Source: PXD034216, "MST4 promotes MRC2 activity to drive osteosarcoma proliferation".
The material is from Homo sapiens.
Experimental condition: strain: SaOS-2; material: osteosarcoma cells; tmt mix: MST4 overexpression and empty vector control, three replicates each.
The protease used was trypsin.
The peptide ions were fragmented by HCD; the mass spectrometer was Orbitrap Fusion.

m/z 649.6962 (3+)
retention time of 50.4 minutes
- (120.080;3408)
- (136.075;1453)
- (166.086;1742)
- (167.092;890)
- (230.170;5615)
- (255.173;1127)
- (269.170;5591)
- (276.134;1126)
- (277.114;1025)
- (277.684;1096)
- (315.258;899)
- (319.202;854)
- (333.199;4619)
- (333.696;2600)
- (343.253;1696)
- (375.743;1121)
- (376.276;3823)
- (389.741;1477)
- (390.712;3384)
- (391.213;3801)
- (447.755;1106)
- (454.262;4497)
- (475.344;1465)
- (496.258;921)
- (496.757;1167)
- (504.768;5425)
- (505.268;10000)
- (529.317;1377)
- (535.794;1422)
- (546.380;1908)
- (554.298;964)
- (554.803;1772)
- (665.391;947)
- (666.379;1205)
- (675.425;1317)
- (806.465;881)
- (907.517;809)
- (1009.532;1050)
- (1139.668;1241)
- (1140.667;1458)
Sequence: [TMT6plex]-IH[Carbamidomethyl]QIEYAMEAVK[TMT6plex] [highly likely]
Modifications: a TMT 6/10/11-plex tag on the N-terminus, carbamidomethylation on H2 and a TMT 6/10/11-plex tag on K12
Formula: C82[13C]8H145N19[15N]2O24S
Intensity explained: 44%
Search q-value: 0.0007
Protein: Proteasome subunit alpha type-1 (PSMA1, P25786)
Position in protein: 19-30
Taxon: Homo sapiens
Annotated peaks:
tag ion: 230.170
b2^2+: 269.170
b3^2+: 333.199
b5^2+: 454.262
y1: 376.276
y3: 546.380
b1: 343.253
b4^2+: 389.741
y2: 475.344
imm. Y: 136.075
b6^2+: 535.794
y4: 675.425
b3: 665.391
a1: 315.258
y5: 806.465
b5: 907.517